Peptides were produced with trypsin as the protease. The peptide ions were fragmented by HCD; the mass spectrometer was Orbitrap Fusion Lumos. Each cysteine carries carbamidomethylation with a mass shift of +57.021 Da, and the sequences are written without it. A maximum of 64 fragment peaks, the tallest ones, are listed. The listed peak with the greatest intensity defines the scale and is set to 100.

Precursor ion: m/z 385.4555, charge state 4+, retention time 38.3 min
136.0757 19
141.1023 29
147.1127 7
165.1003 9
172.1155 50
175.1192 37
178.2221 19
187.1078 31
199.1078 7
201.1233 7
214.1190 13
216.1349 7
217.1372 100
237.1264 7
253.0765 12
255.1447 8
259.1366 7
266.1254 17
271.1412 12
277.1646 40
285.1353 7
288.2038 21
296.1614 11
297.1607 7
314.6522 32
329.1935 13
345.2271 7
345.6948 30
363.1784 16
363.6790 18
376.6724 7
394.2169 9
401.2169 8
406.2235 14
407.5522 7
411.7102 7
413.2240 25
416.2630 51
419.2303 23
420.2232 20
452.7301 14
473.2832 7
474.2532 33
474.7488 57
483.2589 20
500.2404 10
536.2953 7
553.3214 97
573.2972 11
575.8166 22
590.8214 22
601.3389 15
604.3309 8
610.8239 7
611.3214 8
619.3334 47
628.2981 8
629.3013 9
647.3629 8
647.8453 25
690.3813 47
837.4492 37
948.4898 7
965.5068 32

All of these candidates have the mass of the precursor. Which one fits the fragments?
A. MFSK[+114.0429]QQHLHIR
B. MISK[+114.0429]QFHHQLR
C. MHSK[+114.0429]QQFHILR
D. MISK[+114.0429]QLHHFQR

Answer: B, MISK[+114.0429]QFHHQLR.

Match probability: 0.99
Peak assignments: 175.1192 y_1, 288.2038 y_2, 416.2630 y_3, 553.3214 y_4, 277.1646 y_4++, 690.3813 y_5, 345.6948 y_5++, 837.4492 y_6, 419.2303 y_6++, 965.5068 y_7, 483.2589 y_7++, 604.3309 y_8++, 647.8453 y_9++, 536.2953 y_4-NH3, 948.4898 y_7-NH3, 474.7488 y_7-NH3++, 217.1372 a_2, 201.1233 internal-IS, 266.1254 internal-HQ, 285.1353 internal-FH